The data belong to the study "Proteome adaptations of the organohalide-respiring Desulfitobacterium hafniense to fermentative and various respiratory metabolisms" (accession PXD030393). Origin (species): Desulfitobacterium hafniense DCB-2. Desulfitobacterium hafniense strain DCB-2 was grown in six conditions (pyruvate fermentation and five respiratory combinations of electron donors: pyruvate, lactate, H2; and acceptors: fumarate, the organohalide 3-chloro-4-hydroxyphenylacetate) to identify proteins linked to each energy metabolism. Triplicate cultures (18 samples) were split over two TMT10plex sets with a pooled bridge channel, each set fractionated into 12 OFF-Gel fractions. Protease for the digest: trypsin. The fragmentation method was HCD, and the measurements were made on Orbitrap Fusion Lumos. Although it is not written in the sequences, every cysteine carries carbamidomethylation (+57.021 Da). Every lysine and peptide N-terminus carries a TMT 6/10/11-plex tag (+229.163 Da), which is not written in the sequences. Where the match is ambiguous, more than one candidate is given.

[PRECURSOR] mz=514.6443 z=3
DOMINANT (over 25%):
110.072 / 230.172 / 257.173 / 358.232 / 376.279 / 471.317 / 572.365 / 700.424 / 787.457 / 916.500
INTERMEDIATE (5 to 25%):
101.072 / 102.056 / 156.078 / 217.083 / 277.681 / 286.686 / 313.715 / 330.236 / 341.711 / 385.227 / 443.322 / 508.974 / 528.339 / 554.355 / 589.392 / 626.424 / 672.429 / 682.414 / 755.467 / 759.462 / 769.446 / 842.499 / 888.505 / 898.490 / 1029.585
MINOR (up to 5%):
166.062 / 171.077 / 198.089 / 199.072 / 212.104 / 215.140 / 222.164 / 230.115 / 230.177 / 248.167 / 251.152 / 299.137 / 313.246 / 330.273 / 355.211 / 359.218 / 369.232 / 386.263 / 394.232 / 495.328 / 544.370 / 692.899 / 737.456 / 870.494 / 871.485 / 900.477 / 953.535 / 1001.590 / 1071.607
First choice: QITQSEIHK, 0.99
Modifications: only the fixed ones | Precursor error: +8.5 ppm | Explained intensity: 87% | Backbone bonds with an ion: 8 of 8 | Protein's organism: Desulfitobacterium hafniense | Neutral mass: 1540.911 Da | Order taken from the database: none
Annotated peaks:
m/z 101.072: Imm-Q
m/z 102.056: Imm-E
m/z 110.072: Imm-H
m/z 199.072: SE-H2O internal
m/z 212.104: TQ-H2O internal
m/z 215.140: IT internal
m/z 217.083: SE internal
m/z 230.115: TQ internal
m/z 230.172: cleaved tag
m/z 251.152: IH internal
m/z 257.173: y2^2
m/z 313.715: y3^2
m/z 330.236: a1
m/z 358.232: b1
m/z 369.232: y4-H2O^2
m/z 376.279: y1
m/z 443.322: a2
m/z 471.317: b2
m/z 495.328: y2-H2O
m/z 544.370: a3
m/z 554.355: b3-H2O
m/z 572.365: b3
m/z 626.424: y3
m/z 672.429: a4
m/z 682.414: b4-H2O
m/z 700.424: b4
m/z 737.456: y4-H2O
m/z 755.467: y4
m/z 759.462: a5
m/z 769.446: b5-H2O
m/z 787.457: b5
m/z 842.499: y5
m/z 888.505: a6
m/z 898.490: b6-H2O
m/z 916.500: b6
m/z 953.535: y6-NH3
m/z 1001.590: a7
m/z 1029.585: b7
m/z 1071.607: y7